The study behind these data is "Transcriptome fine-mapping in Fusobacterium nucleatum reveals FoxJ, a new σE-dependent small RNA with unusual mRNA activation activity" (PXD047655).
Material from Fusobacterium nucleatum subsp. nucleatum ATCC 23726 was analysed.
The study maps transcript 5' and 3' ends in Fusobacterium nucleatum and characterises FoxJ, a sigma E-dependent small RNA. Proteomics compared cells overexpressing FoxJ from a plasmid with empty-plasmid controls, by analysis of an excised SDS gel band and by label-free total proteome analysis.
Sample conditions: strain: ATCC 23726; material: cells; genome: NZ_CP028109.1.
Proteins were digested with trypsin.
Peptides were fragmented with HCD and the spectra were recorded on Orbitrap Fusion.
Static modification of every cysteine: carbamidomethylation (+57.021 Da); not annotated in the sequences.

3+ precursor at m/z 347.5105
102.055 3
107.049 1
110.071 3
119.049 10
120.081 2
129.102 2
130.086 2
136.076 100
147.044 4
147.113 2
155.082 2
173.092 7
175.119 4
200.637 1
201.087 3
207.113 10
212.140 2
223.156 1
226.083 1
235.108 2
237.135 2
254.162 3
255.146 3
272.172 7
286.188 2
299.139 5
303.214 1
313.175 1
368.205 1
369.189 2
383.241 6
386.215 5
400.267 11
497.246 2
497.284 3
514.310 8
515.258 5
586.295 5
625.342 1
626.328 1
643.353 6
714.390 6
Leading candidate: YYAENPRK
Assignment confidence: confident, 99%
Elemental formula: C47H69N13O14; Monoisotopic mass: 1039.5087 Da; Error: +0.9 ppm; Bonds covered: 6 of 7; Source protein: 2-hydroxyglutaryl-CoA dehydratase D-component (hgdB, D5RC19); Organism: Fusobacterium nucleatum; Neutral mass: 1039.510 Da; Residues the ladder does not order: none
Annotation: 136.076: immonium Y | 400.267: y3 | 207.113: internal-YA-CO | 514.310: y4 | 173.092: internal-AE-CO | 714.390: y6 | 643.353: y5 | 383.241: y3-NH3 | 299.139: a2 | 102.055: immonium E | 497.284: y4-NH3 | 254.162: internal-PR | 201.087: internal-AE | 129.102: y1-H2O | 235.108: internal-YA | 147.113: y1 | 286.188: y2-NH3 | 130.086: y1-NH3 | 497.246: internal-ENPR | 303.214: y2 | 625.342: y5-H2O | 313.175: y5-H2O²⁺ | 368.205: internal-NPR | 626.328: y5-NH3 | 200.637: y3²⁺